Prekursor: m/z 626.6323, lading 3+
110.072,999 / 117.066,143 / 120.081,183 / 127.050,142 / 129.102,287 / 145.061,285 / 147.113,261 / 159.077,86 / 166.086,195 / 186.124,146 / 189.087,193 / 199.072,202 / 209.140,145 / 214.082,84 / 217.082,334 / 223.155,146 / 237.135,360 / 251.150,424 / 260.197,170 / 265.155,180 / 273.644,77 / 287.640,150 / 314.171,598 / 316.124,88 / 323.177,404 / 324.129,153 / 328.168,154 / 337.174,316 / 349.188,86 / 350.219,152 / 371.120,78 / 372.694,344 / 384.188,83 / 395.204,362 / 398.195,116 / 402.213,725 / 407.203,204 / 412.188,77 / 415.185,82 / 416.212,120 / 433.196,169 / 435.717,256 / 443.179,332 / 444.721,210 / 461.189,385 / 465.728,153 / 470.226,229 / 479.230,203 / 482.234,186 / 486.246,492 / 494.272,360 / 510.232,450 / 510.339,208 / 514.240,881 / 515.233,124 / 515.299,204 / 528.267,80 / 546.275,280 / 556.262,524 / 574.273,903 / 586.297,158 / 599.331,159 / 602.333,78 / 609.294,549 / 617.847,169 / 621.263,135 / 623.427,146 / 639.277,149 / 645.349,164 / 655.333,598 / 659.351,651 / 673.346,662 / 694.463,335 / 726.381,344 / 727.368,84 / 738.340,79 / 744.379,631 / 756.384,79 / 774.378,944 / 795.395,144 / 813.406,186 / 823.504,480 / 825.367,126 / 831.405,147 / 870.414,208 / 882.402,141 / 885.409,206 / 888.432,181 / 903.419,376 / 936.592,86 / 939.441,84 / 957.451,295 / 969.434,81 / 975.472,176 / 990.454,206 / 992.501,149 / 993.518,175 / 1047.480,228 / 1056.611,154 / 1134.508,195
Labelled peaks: 166.086 is y1 +F | 265.155 is y2 +V | 402.213 is y3 +H | 515.299 is y4 +L | 602.333 is y5 +S | 659.351 is y6 +G | 774.378 is y7 +D | 903.419 is y8 +E | 990.454 is y9 +S | 1047.480 is y10 +G | 1134.508 is y11 +S | 324.129 is b3 +EGH | 461.189 is b4 +H | 574.273 is b5 +L | 287.640 is b5++ | 673.346 is b6 +V | 337.174 is b6++ | 744.379 is b7 +A | 372.694 is b7++ | 831.405 is b8 +S | 416.212 is b8++ | 888.432 is b9 +G | 444.721 is b9++ | 975.472 is b10 +S | 885.409 is y8-H2O | 515.233 is y10-H2O++ | 443.179 is b4-H2O | 556.262 is b5-H2O | 655.333 is b6-H2O | 328.168 is b6-H2O++ | 813.406 is b8-H2O | 407.203 is b8-H2O++ | 870.414 is b9-H2O | 435.717 is b9-H2O++ | 957.451 is b10-H2O | 479.230 is b10-H2O++ | 159.077 is a2 | 433.196 is a4 | 546.275 is a5 | 645.349 is a6 | 939.441 is precursor++ | 117.066 is int. SG-CO | 127.050 is int. SG-H2O | 145.061 is int. SG | 189.087 is int. SE-CO | 199.072 is int. SE-H2O | 209.140 is int. HV-CO | 217.082 is int. SE | 223.155 is int. HL-CO | 237.135 is int. HV | 251.150 is int. HL | 350.219 is int. HLV | 395.204 is int. GSLH | 110.072 is H immonium | 120.081 is F immonium
Candidate sequences: {"EGHHLVASGSEDGSLHVF": 0.99}
Mods: none; Chemical formula: C81H120N24O28; Intensity explained: 63%; Protein's organism: Homo sapiens; Observed mass: 1876.875 Da; Order taken from the database: E1-H3

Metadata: Source species: Homo sapiens. MS2 fragmentation method: HCD.